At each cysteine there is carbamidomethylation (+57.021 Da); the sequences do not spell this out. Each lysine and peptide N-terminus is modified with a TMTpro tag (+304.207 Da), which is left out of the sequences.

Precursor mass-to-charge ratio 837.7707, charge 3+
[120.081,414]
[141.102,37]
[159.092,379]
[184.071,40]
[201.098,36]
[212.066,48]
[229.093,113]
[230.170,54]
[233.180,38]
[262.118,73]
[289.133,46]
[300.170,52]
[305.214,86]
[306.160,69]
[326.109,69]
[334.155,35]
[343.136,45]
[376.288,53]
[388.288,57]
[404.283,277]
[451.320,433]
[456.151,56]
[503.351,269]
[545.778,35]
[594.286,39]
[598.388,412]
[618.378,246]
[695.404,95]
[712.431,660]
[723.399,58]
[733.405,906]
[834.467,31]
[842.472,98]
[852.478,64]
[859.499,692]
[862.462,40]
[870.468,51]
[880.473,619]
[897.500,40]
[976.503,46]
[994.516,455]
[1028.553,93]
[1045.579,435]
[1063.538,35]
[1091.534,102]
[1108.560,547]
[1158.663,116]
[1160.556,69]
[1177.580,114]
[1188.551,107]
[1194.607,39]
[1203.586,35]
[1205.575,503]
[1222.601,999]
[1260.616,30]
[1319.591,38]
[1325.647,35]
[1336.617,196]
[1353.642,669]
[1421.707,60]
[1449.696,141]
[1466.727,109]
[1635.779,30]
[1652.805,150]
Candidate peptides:
* VVDDFNNNMLWFNFK	99%
Modified residues: only the fixed ones
Elemental formula: C105[13C]14H173N23[15N]4O30S
Theoretical neutral mass: 2510.2913 Da
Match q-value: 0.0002
Taxon: Rattus norvegicus
Measured neutral mass: 2510.290 Da
Residues the ladder does not order: none
Peak assignments: {"immonium F": 120.081, "immonium W": 159.092, "internal NN-28": 201.098, "internal NN": 229.093, "internal FN": 262.118, "internal LW": 300.170, "cleaved tag": 305.214, "internal WF-28": 306.160, "internal WF": 334.155, "internal NNN": 343.136, "a1": 376.288, "b1": 404.283, "y1": 451.320, "b2": 503.351, "y2": 598.388, "b3": 618.378, "y3-17": 695.404, "y3": 712.431, "b4": 733.405, "y4-17": 842.472, "a5": 852.478, "y4": 859.499, "b5-18": 862.462, "b5": 880.473, "b6-18": 976.503, "b6": 994.516, "y5-17": 1028.553, "y5": 1045.579, "b7-17": 1091.534, "b7": 1108.560, "y6": 1158.663, "a8": 1194.607, "b8-17": 1205.575, "b8": 1222.601, "a9": 1325.647, "b9-17": 1336.617, "b9": 1353.642, "b10-17": 1449.696, "b10": 1466.727, "b11-17": 1635.779, "b11": 1652.805}

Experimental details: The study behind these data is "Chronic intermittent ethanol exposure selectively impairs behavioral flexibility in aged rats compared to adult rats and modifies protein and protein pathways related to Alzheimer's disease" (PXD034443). This sample is of Rattus norvegicus origin. Recorded for this sample: material: hippocampus; time: aged (70 weeks old at start); tmt mix: ethanol gavage and water gavage rats; fraction: 14. The protein sample was treated with trypsin for digestion. The instrument used was Q Exactive HF.